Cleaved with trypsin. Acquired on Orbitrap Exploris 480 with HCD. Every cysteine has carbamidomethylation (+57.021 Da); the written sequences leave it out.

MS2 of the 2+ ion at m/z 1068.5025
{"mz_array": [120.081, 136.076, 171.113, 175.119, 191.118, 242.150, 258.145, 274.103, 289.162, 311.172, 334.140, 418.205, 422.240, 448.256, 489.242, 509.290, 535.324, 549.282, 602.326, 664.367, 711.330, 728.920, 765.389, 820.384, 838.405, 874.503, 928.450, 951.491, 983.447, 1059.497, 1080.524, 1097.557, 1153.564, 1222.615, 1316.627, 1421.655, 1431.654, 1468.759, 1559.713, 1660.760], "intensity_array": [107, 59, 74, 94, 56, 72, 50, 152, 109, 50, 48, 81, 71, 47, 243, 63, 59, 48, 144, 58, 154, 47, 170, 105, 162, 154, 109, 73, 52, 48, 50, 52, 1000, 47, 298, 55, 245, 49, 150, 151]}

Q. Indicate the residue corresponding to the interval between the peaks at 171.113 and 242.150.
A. The gap is 71.037, which matches alanine (A), residue mass 71.037.

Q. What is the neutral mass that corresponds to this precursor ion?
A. The expression (m/z − 1.00728) × 2 evaluates to 2134.990 Da.

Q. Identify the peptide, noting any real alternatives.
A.
#1 IGASFTQDYPQYYIAENR | 99%

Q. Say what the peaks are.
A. 120.081 immonium F, 136.076 immonium Y, 171.113 b2, 175.119 y1, 242.150 b3, 289.162 y2, 311.172 b4-H2O, 418.205 y3, 489.242 y4, 602.326 y5, 765.389 y6, 820.384 b8, 928.450 y7, 983.447 b9, 1059.497 parent-H2O²⁺, 1153.564 y9, 1316.627 y10, 1431.654 y11, 1559.713 y12, 1660.760 y13